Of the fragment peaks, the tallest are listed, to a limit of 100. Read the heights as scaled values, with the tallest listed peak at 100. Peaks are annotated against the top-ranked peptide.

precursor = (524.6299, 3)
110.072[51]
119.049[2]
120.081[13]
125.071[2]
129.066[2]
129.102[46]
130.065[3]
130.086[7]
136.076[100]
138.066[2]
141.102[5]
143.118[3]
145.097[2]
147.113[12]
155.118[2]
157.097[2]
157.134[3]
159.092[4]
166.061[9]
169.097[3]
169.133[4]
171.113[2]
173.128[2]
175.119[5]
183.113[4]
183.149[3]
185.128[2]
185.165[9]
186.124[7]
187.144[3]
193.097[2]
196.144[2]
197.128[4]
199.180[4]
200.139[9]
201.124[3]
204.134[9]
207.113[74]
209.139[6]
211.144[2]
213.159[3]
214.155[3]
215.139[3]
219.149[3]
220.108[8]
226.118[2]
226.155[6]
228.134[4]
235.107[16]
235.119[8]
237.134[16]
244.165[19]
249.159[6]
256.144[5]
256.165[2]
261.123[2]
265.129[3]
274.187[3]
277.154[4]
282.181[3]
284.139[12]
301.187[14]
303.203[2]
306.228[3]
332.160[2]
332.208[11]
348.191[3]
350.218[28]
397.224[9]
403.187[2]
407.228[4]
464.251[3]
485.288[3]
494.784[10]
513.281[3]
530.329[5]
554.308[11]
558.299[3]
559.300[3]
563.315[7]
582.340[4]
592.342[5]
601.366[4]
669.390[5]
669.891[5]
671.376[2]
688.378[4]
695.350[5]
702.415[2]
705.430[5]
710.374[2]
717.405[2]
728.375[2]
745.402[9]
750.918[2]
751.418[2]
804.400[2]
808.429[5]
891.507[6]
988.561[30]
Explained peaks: imm H at 110.072 | y1-H2O at 129.102 | y1-NH3 at 130.086 | imm Y at 136.076 | y1 at 147.113 | imm W at 159.092 | int. LV-CO at 185.165 | a2 at 207.113 | int. VH-CO at 209.139 | int. LV at 213.159 | y2-H2O at 226.155 | b2 at 235.107 | int. HP at 235.119 | int. VH at 237.134 | y2 at 244.165 | int. YL-CO at 249.159 | int. PW-CO at 256.144 | int. YP at 261.123 | int. YL at 277.154 | int. PW at 284.139 | b3 at 348.191 | int. LVH at 350.218 | int. PWL at 397.224 | y3 at 407.228 | int. WLK[Carbamidomethyl] at 485.288 | y7²⁺ at 494.784 | int. YLVH at 513.281 | y8²⁺ at 563.315 | int. PWLK[Carbamidomethyl] at 582.340 | y4 at 592.342 | y10²⁺ at 669.390 | y10²⁺ 13C at 669.891 | y5 at 705.430 | int. PWLK[Carbamidomethyl]Y at 745.402 | y11²⁺ at 750.918 | y11²⁺ 13C at 751.418 | y6 at 891.507 | y7 at 988.561
Best candidate: AYLVHPWLK[Carbamidomethyl]YPK, 75%

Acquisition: Species of origin: Aliivibrio salmonicida LFI1238. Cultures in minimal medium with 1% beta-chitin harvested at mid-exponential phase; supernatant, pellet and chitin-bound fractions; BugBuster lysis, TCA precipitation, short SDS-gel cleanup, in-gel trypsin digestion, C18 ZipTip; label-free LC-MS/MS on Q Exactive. Sample conditions: strain: LFI1238; medium: minimal medium with 1% beta-chitin as sole carbon source; time: mid-exponential phase. Proteins were cut into peptides with trypsin. Fragmentation by HCD; spectra measured on Q Exactive.